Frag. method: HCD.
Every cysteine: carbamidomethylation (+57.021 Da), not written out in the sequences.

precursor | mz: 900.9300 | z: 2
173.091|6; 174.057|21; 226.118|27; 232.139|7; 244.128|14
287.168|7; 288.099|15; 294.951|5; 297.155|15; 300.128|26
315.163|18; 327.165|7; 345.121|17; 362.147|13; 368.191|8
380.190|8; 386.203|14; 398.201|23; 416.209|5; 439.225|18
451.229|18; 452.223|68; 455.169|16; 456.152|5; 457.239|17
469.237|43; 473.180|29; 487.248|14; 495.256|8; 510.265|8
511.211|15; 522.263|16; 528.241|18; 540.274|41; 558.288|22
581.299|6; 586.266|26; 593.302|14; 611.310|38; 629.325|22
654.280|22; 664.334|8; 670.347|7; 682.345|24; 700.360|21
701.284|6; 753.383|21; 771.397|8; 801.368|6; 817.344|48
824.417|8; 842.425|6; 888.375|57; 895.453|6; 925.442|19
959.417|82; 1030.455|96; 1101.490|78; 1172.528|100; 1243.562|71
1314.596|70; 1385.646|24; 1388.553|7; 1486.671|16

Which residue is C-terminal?
Arginine (R).

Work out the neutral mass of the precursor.
1799.845 Da. Working: subtract the proton mass 1.00728 from the m/z, then multiply by 2.

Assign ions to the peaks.
| m/z | ion |
|---|---|
| 232.139 | y2 |
| 452.223 | y4 |
| 654.280 | y6 |
| 817.344 | y7 |
| 888.375 | y8 |
| 959.417 | y9 |
| 1030.455 | y10 |
| 1101.490 | y11 |
| 1172.528 | y12 |
| 1243.562 | y13 |
| 1314.596 | y14 |
| 1385.646 | y15 |
| 1486.671 | y16 |
| 173.091 | b2 |
| 244.128 | b3 |
| 315.163 | b4 |
| 416.209 | b5 |
| 487.248 | b6 |
| 558.288 | b7 |
| 629.325 | b8 |
| 700.360 | b9 |
| 771.397 | b10 |
| 842.425 | b11 |
| 226.118 | b3-H2O |
| 297.155 | b4-H2O |
| 398.201 | b5-H2O |
| 469.237 | b6-H2O |
| 540.274 | b7-H2O |
| 611.310 | b8-H2O |
| 682.345 | b9-H2O |
| 753.383 | b10-H2O |
| 824.417 | b11-H2O |
| 895.453 | b12-H2O |
| 287.168 | a4 |

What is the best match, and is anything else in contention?
ATAATAAAAAAAAYSDGYGR, high

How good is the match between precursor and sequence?
m/z (calc) = 900.9292; error = +0.9 ppm.

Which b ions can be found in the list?
b2, b3, b4, b5, b6, b7, b8, b9, b10 and b11.

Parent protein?
RNA binding protein fox-1 homolog 2 (RBFOX2, O43251), residues 336 to 355.

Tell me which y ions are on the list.
y2, y4, y6, y7, y8, y9, y10, y11, y12, y13, y14, y15 and y16.